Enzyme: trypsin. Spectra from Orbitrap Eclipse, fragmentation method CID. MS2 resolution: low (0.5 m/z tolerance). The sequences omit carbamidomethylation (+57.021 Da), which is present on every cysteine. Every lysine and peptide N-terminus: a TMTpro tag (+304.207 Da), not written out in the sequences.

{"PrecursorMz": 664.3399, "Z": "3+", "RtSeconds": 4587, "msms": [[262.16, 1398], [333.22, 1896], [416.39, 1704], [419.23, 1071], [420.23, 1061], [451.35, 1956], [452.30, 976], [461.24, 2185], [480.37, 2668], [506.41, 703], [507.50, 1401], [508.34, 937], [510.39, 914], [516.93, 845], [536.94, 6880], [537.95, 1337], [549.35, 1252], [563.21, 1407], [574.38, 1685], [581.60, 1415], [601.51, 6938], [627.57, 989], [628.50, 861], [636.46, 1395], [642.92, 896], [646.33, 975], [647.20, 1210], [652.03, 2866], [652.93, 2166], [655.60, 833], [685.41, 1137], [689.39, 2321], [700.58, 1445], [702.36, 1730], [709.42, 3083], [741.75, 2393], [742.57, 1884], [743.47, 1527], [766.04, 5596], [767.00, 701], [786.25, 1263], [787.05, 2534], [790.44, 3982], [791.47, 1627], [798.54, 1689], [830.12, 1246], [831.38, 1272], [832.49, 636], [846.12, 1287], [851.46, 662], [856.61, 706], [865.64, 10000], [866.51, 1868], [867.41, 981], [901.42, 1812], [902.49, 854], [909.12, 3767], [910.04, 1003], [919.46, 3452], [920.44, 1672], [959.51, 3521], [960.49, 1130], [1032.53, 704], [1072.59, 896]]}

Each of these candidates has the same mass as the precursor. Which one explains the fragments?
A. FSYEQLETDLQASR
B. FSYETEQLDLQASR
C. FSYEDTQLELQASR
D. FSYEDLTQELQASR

A, namely FSYEQLETDLQASR. Counting the matched b and y ions gives 14 for A, 8 for B, 7 for C and 8 for D.

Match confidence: firm
Labelled peaks: 262.16 [y2], 333.22 [y3], 461.24 [y4], 516.93 [y9²⁺], 536.94 [b6²⁺], 574.38 [y5], 601.51 [b7²⁺], 642.92 [b8-H2O²⁺], 652.03 [b8²⁺], 689.39 [y6], 702.36 [b3], 709.42 [b9²⁺], 766.04 [b10²⁺], 790.44 [y7], 791.47 [y7 iso1], 830.12 [b11²⁺], 831.38 [b4], 832.49 [b4 iso1], 856.61 [b12-H2O²⁺], 865.64 [b12²⁺], 909.12 [b13²⁺], 919.46 [y8], 920.44 [y8 iso1], 959.51 [b5], 960.49 [b5 iso1], 1032.53 [y9], 1072.59 [b6]